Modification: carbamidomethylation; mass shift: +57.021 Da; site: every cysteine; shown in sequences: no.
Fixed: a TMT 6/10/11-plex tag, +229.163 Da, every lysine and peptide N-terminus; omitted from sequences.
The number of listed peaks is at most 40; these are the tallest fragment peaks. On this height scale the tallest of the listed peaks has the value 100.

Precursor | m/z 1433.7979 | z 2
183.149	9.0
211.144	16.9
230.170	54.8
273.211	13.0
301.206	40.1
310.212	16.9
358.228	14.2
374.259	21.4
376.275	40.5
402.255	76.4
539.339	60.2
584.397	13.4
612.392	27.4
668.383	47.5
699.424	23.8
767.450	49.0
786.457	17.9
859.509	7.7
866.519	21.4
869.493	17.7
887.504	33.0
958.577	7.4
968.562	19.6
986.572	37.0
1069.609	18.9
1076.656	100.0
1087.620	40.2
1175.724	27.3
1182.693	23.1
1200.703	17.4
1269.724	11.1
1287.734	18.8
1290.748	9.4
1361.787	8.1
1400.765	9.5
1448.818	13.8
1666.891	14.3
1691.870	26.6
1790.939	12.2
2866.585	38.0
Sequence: ATPLSSTVTLSMSADVPLVVEYK
Probability correct: 0.99
Other candidates: none in contention
Modifications: only the fixed ones
Explained intensity: 99%
Bond coverage: 20 of 22
Source protein: Proliferating cell nuclear antigen (PCNA, P12004)
Observed mass: 2865.581 Da
Residues whose order the peaks leave open: P3-L4, P17-L18
Explained peaks: 376.275 [y1], 539.339 [y2], 668.383 [y3], 767.450 [y4], 866.519 [y5], 1076.656 [y7], 1175.724 [y8], 1290.748 [y9], 1361.787 [y10], 1448.818 [y11], 1666.891 [y13], 301.206 [b1], 402.255 [b2], 612.392 [b4], 699.424 [b5], 786.457 [b6], 887.504 [b7], 986.572 [b8], 1087.620 [b9], 1200.703 [b10], 1287.734 [b11], 1691.870 [b15], 1790.939 [b16], 869.493 [b7-18], 968.562 [b8-18], 1069.609 [b9-18], 1182.693 [b10-18], 1269.724 [b11-18], 1400.765 [b12-18], 273.211 [a1], 374.259 [a2], 584.397 [a4], 859.509 [a7], 958.577 [a8], 2866.585 [p], 183.149 [PL-28 internal], 211.144 [PL internal], 310.212 [VPL internal], 230.170 [whole tag]

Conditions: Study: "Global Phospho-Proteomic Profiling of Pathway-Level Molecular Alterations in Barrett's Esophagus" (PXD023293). Biological source: Homo sapiens. Proteins were cut into peptides with trypsin. MS used: Q Exactive HF-X. Charge deconvolution was applied to those fragments whose charge was readable.